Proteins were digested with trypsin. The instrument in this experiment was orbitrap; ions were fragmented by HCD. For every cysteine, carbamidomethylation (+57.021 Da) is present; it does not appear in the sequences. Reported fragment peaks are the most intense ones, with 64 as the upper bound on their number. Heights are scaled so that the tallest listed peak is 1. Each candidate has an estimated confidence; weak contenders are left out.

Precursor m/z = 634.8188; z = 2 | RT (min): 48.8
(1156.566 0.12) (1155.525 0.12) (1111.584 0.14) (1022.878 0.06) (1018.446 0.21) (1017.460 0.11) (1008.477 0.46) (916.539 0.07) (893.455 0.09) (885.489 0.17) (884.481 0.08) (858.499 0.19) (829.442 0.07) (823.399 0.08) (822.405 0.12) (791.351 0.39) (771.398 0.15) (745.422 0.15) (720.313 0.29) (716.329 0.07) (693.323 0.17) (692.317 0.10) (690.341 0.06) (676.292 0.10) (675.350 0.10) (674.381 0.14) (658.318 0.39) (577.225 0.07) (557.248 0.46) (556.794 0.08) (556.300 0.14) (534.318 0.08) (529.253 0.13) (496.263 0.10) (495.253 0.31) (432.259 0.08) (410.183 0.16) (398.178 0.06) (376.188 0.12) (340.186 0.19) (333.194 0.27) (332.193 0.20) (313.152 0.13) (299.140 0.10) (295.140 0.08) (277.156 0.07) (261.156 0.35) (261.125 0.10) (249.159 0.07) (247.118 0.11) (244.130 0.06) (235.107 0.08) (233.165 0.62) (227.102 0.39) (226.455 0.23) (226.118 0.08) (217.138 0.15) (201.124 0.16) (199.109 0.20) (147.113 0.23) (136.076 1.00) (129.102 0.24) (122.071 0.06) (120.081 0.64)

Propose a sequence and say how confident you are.
LFDAFDQVWK - very high

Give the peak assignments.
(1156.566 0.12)[?] (1155.525 0.12)[y9] (1111.584 0.14)[?] (1022.878 0.06)[?] (1018.446 0.21)[?] (1017.460 0.11)[?] (1008.477 0.46)[y8] (916.539 0.07)[?] (893.455 0.09)[y7] (885.489 0.17)[?] (884.481 0.08)[?] (858.499 0.19)[?] (829.442 0.07)[?] (823.399 0.08)[?] (822.405 0.12)[y6] (791.351 0.39)[?] (771.398 0.15)[?] (745.422 0.15)[?] (720.313 0.29)[?] (716.329 0.07)[?] (693.323 0.17)[?] (692.317 0.10)[?] (690.341 0.06)[?] (676.292 0.10)[?] (675.350 0.10)[y5] (674.381 0.14)[?] (658.318 0.39)[y5-NH3] (577.225 0.07)[?] (557.248 0.46)[?] (556.794 0.08)[?] (556.300 0.14)[?] (534.318 0.08)[?] (529.253 0.13)[?] (496.263 0.10)[?] (495.253 0.31)[?] (432.259 0.08)[y3] (410.183 0.16)[?] (398.178 0.06)[?] (376.188 0.12)[b3] (340.186 0.19)[?] (333.194 0.27)[y2] (332.193 0.20)[?] (313.152 0.13)[?] (299.140 0.10)[?] (295.140 0.08)[?] (277.156 0.07)[?] (261.156 0.35)[b2] (261.125 0.10)[?] (249.159 0.07)[?] (247.118 0.11)[?] (244.130 0.06)[?] (235.107 0.08)[?] (233.165 0.62)[a2] (227.102 0.39)[?] (226.455 0.23)[?] (226.118 0.08)[?] (217.138 0.15)[?] (201.124 0.16)[?] (199.109 0.20)[?] (147.113 0.23)[y1] (136.076 1.00)[?] (129.102 0.24)[y1-H2O] (122.071 0.06)[?] (120.081 0.64)[Imm-F]

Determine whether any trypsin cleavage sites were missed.
Zero.